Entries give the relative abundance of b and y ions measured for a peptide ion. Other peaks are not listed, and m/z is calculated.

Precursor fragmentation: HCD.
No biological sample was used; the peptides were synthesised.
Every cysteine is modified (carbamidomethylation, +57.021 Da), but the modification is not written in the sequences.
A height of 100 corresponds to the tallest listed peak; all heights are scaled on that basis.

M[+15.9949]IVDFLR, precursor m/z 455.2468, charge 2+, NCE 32
[
productMz=175.1190 relInt=18 ann=y1
productMz=261.1267 relInt=14 ann=b2
productMz=288.2030 relInt=8 ann=y2
productMz=325.1870 relInt=1 ann=y5(2+)
productMz=360.1952 relInt=6 ann=b3
productMz=435.2714 relInt=39 ann=y3
productMz=550.2984 relInt=47 ann=y4
productMz=649.3668 relInt=100 ann=y5
productMz=762.4509 relInt=13 ann=y6
]

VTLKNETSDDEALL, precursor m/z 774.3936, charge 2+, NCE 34
[
productMz=132.1019 relInt=17 ann=y1
productMz=201.1234 relInt=77 ann=b2
productMz=245.1860 relInt=88 ann=y2
productMz=442.3024 relInt=13 ann=b4
productMz=494.7509 relInt=16 ann=b9(2+)
productMz=552.2644 relInt=70 ann=b10(2+)
productMz=556.3453 relInt=20 ann=b5
productMz=616.7857 relInt=25 ann=b11(2+)
productMz=652.3043 relInt=11 ann=b12(2+)
productMz=685.3879 relInt=37 ann=b6
productMz=786.4356 relInt=31 ann=b7
productMz=873.4677 relInt=14 ann=b8
productMz=988.4946 relInt=25 ann=b9
productMz=1103.5215 relInt=100 ann=b10
productMz=1232.5641 relInt=34 ann=b11
productMz=1303.6012 relInt=50 ann=b12
]

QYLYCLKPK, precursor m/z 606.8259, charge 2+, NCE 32
[
productMz=147.1128 relInt=11 ann=y1
productMz=244.1656 relInt=100 ann=y2
productMz=292.1292 relInt=21 ann=b2
productMz=323.1913 relInt=2 ann=y5(2+)
productMz=372.2605 relInt=22 ann=y3
productMz=404.7229 relInt=14 ann=y6(2+)
productMz=405.2133 relInt=18 ann=b3
productMz=461.2650 relInt=8 ann=y7(2+)
productMz=485.3446 relInt=14 ann=y4
productMz=533.7731 relInt=2 ann=b8(2+)
productMz=542.7966 relInt=3 ann=y8(2+)
productMz=568.2766 relInt=4 ann=b4
productMz=645.3752 relInt=45 ann=y5
productMz=808.4386 relInt=54 ann=y6
productMz=921.5226 relInt=34 ann=y7
productMz=1084.5859 relInt=6 ann=y8
]

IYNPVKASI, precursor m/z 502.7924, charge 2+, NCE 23
[
productMz=132.1019 relInt=5 ann=y1
productMz=219.1339 relInt=4 ann=y2
productMz=277.1547 relInt=55 ann=b2
productMz=290.1711 relInt=1 ann=y3
productMz=307.6972 relInt=4 ann=y6(2+)
productMz=364.7187 relInt=22 ann=y7(2+)
productMz=391.1976 relInt=31 ann=b3
productMz=418.2660 relInt=8 ann=y4
productMz=437.2451 relInt=1 ann=b8(2+)
productMz=446.2504 relInt=6 ann=y8(2+)
productMz=517.3344 relInt=3 ann=y5
productMz=587.3188 relInt=1 ann=b5
productMz=614.3872 relInt=85 ann=y6
productMz=728.4301 relInt=100 ann=y7
productMz=786.4509 relInt=3 ann=b7
productMz=873.4828 relInt=7 ann=b8
productMz=891.4935 relInt=19 ann=y8
]

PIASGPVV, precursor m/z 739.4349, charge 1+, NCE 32
[
productMz=211.1441 relInt=79 ann=b2
productMz=217.1547 relInt=6 ann=y2
productMz=282.1812 relInt=87 ann=b3
productMz=314.2074 relInt=100 ann=y3
productMz=369.2133 relInt=62 ann=b4
productMz=371.2289 relInt=47 ann=y4
productMz=426.2347 relInt=45 ann=b5
productMz=458.2609 relInt=39 ann=y5
productMz=523.2875 relInt=19 ann=b6
productMz=529.2980 relInt=36 ann=y6
productMz=622.3559 relInt=51 ann=b7
productMz=642.3821 relInt=6 ann=y7
]

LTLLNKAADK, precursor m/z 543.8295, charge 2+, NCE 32
[
productMz=147.1128 relInt=26 ann=y1
productMz=215.1390 relInt=76 ann=b2
productMz=262.1397 relInt=19 ann=y2
productMz=323.6796 relInt=4 ann=y6(2+)
productMz=328.2231 relInt=13 ann=b3
productMz=333.1768 relInt=14 ann=y3
productMz=380.2216 relInt=17 ann=y7(2+)
productMz=404.2140 relInt=28 ann=y4
productMz=436.7636 relInt=80 ann=y8(2+)
productMz=441.3072 relInt=3 ann=b4
productMz=470.7767 relInt=1 ann=b9(2+)
productMz=487.2875 relInt=91 ann=y9(2+)
productMz=532.3090 relInt=20 ann=y5
productMz=555.3501 relInt=2 ann=b5
productMz=646.3519 relInt=84 ann=y6
productMz=683.4450 relInt=2 ann=b6
productMz=754.4822 relInt=5 ann=b7
productMz=759.4359 relInt=100 ann=y7
productMz=825.5193 relInt=4 ann=b8
productMz=872.5200 relInt=89 ann=y8
productMz=940.5462 relInt=8 ann=b9
productMz=973.5677 relInt=28 ann=y9
]

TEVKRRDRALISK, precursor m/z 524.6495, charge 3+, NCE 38
[
productMz=147.1128 relInt=100 ann=y1
productMz=231.0975 relInt=32 ann=b2
productMz=234.1448 relInt=64 ann=y2
productMz=443.2487 relInt=60 ann=b7(2+)
productMz=613.3598 relInt=40 ann=b10(2+)
productMz=669.9019 relInt=40 ann=b11(2+)
productMz=671.4255 relInt=32 ann=y11(2+)
productMz=687.4512 relInt=16 ann=y6
productMz=713.4178 relInt=56 ann=b12(2+)
]

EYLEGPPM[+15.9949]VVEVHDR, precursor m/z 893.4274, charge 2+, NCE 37
[
productMz=175.1190 relInt=79 ann=y1
productMz=290.1459 relInt=18 ann=y2
productMz=293.1132 relInt=100 ann=b2
productMz=406.1973 relInt=7 ann=b3
productMz=427.2048 relInt=44 ann=y3
productMz=526.2732 relInt=55 ann=y4
productMz=549.2740 relInt=26 ann=y9(2+)
productMz=597.8004 relInt=49 ann=y10(2+)
productMz=655.3158 relInt=59 ann=y5
productMz=754.3842 relInt=69 ann=y6
productMz=853.4526 relInt=49 ann=y7
productMz=1000.4880 relInt=10 ann=y8
productMz=1097.5408 relInt=36 ann=y9
productMz=1194.5936 relInt=12 ann=y10
productMz=1251.6150 relInt=14 ann=y11
]

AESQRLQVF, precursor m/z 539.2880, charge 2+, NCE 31
[
productMz=166.0863 relInt=54 ann=y1
productMz=201.0870 relInt=47 ann=b2
productMz=265.1547 relInt=25 ann=y2
productMz=286.6430 relInt=1 ann=b5(2+)
productMz=288.1190 relInt=2 ann=b3
productMz=393.2133 relInt=5 ann=y3
productMz=407.2143 relInt=12 ann=b7(2+)
productMz=456.7485 relInt=3 ann=b8(2+)
productMz=572.2787 relInt=16 ann=b5
productMz=662.3984 relInt=8 ann=y5
productMz=685.3628 relInt=22 ann=b6
productMz=790.4570 relInt=11 ann=y6
productMz=813.4213 relInt=95 ann=b7
productMz=877.4890 relInt=100 ann=y7
productMz=912.4897 relInt=24 ann=b8
productMz=1006.5316 relInt=4 ann=y8
]

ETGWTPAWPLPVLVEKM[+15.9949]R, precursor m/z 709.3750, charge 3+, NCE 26
[
productMz=231.0975 relInt=3 ann=b2
productMz=288.1190 relInt=3 ann=b3
productMz=474.1983 relInt=5 ann=b4
productMz=494.2864 relInt=6 ann=y8(2+)
productMz=575.2460 relInt=8 ann=b5
productMz=579.2919 relInt=1 ann=y4
productMz=599.3549 relInt=15 ann=y10(2+)
productMz=678.3604 relInt=1 ann=y5
productMz=692.3945 relInt=13 ann=y11(2+)
productMz=727.9130 relInt=4 ann=y12(2+)
productMz=776.4395 relInt=100 ann=y13(2+)
productMz=791.4444 relInt=1 ann=y6
productMz=826.9633 relInt=38 ann=y14(2+)
productMz=920.0029 relInt=2 ann=y15(2+)
productMz=929.4152 relInt=1 ann=b8
productMz=948.5137 relInt=6 ann=y16(2+)
productMz=987.5656 relInt=10 ann=y8
productMz=1100.6497 relInt=1 ann=y9
productMz=1197.7024 relInt=15 ann=y10
]

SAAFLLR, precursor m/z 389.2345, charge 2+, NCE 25
[
productMz=159.0764 relInt=50 ann=b2
productMz=175.1190 relInt=9 ann=y1
productMz=230.1135 relInt=14 ann=b3
productMz=274.6814 relInt=2 ann=y4(2+)
productMz=288.2030 relInt=8 ann=y2
productMz=310.2000 relInt=2 ann=y5(2+)
productMz=377.1819 relInt=2 ann=b4
productMz=401.2871 relInt=31 ann=y3
productMz=548.3555 relInt=47 ann=y4
productMz=619.3926 relInt=100 ann=y5
productMz=690.4297 relInt=5 ann=y6
]

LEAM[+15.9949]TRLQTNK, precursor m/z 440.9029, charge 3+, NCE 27
[
productMz=147.1128 relInt=5 ann=y1
productMz=243.1339 relInt=17 ann=b2
productMz=261.1557 relInt=4 ann=y2
productMz=362.2034 relInt=3 ann=y3
productMz=430.7511 relInt=3 ann=y7(2+)
productMz=490.2620 relInt=2 ann=y4
productMz=504.2688 relInt=6 ann=y8(2+)
productMz=530.7764 relInt=4 ann=b9(2+)
productMz=539.7873 relInt=100 ann=y9(2+)
productMz=603.3461 relInt=1 ann=y5
productMz=604.3086 relInt=73 ann=y10(2+)
productMz=718.3552 relInt=1 ann=b6
productMz=860.4948 relInt=1 ann=y7
]

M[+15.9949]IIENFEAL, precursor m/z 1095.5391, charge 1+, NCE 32
[
productMz=132.1019 relInt=3 ann=y1
productMz=203.1390 relInt=3 ann=y2
productMz=261.1267 relInt=88 ann=b2
productMz=374.2108 relInt=100 ann=b3
productMz=503.2534 relInt=23 ann=b4
productMz=617.2963 relInt=12 ann=b5
productMz=722.3356 relInt=2 ann=y6
productMz=764.3647 relInt=19 ann=b6
productMz=893.4073 relInt=3 ann=b7
]